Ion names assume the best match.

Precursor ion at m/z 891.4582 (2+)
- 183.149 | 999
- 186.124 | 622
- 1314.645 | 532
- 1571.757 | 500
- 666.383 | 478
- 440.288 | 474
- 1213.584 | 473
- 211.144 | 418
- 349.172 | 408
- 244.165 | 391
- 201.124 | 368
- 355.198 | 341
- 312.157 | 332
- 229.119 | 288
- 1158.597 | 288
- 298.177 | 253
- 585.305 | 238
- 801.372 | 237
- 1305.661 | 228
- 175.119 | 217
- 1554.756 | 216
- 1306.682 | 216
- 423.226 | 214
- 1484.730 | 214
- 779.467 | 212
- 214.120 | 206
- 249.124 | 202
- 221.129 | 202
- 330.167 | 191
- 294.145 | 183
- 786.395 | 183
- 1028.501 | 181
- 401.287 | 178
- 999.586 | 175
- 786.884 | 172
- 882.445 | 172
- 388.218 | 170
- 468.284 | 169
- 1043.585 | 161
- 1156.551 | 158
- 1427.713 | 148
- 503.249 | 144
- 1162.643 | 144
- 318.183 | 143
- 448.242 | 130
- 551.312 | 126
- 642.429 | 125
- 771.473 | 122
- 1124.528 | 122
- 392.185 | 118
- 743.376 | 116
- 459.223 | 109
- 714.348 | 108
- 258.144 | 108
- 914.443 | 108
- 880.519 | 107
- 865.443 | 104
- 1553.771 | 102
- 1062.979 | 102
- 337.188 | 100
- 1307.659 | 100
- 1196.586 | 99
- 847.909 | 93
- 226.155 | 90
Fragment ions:
* 201.124 = a2
* 226.155 = y2-H2O
* 229.119 = b2
* 244.165 = y2
* 312.157 = b3-H2O
* 330.167 = b3
* 423.226 = int. PEPV
* 440.288 = y4
* 459.223 = b4-H2O
* 551.312 = y5-H2O
* 666.383 = y6
* 779.467 = y7
* 880.519 = y8
* 882.445 = precursor-H2O++
* 1043.585 = y9
* 1158.597 = y10
* 1213.584 = b10
* 1305.661 = y11
* 1553.771 = y13
Candidates:
* EVTFFDYTLPEPVPK (0.99)
PTMs: none | Molecular formula: C86H124N16O25 | Calculated monoisotopic mass: 1780.8924 Da | Error: +5.3 ppm | Backbone bonds with an ion: 11 of 14 | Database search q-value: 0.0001 | Order not fixed by the main ion series: E1-V2, P12-V13, P14-K15

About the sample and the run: The sample: organism: Plasmodium falciparum; strain: NF54; extract: streptavidin pull-down of biotinylated proteins; method: nanoLC-MS/MS Orbitrap Exploris 480 DDA positive mode. Protease: trypsin. The technique used to fragment the peptides was HCD.